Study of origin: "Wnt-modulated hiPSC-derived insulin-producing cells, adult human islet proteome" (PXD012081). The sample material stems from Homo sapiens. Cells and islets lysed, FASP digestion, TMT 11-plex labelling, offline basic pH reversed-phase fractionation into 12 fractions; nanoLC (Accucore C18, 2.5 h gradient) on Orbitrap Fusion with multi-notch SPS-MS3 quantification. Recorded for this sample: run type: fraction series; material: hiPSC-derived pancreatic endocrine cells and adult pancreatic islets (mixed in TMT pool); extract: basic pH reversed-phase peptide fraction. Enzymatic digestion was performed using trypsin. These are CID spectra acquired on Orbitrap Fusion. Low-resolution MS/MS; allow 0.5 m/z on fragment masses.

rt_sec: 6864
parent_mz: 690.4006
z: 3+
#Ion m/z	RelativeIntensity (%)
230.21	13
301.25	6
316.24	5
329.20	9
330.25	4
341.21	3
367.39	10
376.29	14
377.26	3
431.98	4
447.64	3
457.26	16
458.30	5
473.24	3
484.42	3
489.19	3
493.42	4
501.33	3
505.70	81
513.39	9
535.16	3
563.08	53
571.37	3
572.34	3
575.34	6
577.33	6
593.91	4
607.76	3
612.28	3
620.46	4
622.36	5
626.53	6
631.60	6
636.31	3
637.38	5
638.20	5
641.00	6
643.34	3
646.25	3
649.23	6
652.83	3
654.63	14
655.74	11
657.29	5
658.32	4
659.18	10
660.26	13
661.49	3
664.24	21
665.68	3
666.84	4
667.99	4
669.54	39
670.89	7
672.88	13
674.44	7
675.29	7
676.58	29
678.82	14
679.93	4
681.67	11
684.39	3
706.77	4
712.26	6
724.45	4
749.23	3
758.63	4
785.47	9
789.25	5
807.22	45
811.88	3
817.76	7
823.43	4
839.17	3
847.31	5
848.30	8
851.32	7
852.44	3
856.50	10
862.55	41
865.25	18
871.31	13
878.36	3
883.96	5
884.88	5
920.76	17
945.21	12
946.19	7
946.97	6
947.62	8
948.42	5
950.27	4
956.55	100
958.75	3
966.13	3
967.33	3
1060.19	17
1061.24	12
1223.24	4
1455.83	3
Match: [TMT6plex]-VQPYLDDFQ[Deamidated]K[TMT6plex]K[TMT6plex] - 99%
Modifications: a TMT 6/10/11-plex tag on the N-terminus, deamidation on Q9, a TMT 6/10/11-plex tag on K10 and a TMT 6/10/11-plex tag on K11 | Formula: C88[13C]12H156N17[15N]3O26 | Calculated mass: 2068.1813 Da | Precursor mass error: -0.7 ppm | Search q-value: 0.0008 | Protein match: Apolipoprotein A-I (APOA1, P02647) | Residues: 121-131 | Organism: Homo sapiens | Order not fixed by the main ion series: P3-L5, D7-F8
Fragment assignments: 301.25 -> a1+ | 329.20 -> b1+ | 367.39 -> y2++ | 376.29 -> y1+ | 377.26 -> y1+ M+1 | 457.26 -> b2+ | 458.30 -> b2+ M+1 | 473.24 -> b6++ | 505.70 -> y4++ or y8+++ | 563.08 -> y5++ | 620.46 -> y6++ | 660.26 -> b9-H2O++ or b9-NH3++ | 807.22 -> y9++ | 862.55 -> y3+ | 871.31 -> y10++